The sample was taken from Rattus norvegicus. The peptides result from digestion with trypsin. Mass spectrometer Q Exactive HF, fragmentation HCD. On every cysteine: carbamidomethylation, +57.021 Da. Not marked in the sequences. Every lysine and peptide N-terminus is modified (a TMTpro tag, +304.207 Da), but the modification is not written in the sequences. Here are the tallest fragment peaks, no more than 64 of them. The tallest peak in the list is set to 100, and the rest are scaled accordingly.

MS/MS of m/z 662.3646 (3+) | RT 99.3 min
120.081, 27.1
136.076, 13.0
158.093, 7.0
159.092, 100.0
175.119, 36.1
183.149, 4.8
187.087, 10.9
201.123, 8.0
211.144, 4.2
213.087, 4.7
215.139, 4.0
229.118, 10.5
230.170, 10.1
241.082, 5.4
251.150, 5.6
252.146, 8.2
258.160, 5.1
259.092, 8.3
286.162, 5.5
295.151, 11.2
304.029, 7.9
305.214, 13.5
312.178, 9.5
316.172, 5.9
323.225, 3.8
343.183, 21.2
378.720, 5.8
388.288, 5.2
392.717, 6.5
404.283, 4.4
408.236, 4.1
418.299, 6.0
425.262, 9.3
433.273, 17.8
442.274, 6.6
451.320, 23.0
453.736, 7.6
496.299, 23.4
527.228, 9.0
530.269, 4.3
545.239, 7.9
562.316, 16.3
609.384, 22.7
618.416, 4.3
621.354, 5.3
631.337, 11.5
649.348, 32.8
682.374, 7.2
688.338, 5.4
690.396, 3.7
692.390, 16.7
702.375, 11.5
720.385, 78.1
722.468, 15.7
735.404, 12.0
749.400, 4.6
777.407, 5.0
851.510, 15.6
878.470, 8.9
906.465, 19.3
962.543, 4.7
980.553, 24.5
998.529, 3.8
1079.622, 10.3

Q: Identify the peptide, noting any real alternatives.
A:
- QESAWVEELLALHR | very strong, 99%

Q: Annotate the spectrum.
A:
- y1-NH3+, 158.093
- W immonium, 159.092
- y1+, 175.119
- int(VE-CO), 201.123
- int(VE), 229.118
- int(EE-H2O), 241.082
- int(LH), 251.150
- int(EE), 259.092
- y2-NH3+, 295.151
- whole tag, 305.214
- y2+, 312.178
- y3-NH3+, 408.236
- y3+, 425.262
- b1+, 433.273
- y4+, 496.299
- b2+, 562.316
- y5+, 609.384
- a3+, 621.354
- b3-H2O+, 631.337
- b3+, 649.348
- a4+, 692.390
- b4-H2O+, 702.375
- b4+, 720.385
- y6+, 722.468
- y7+, 851.510
- a5+, 878.470
- b5+, 906.465
- y8-H2O+, 962.543
- y8+, 980.553
- y9+, 1079.622

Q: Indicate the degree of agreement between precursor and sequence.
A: The calculated value is m/z 662.3640, and the resulting error is +0.9 ppm.

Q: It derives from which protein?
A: Ectonucleotide pyrophosphatase/phosphodiesterase family member 1 (Enpp1, Q924C3), residues 854 to 867.

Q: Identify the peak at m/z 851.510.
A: m/z 851.510 represents y7+, namely the last 7 residues (ELLALHR), charge 1+.

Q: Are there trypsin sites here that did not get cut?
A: No missed cleavages.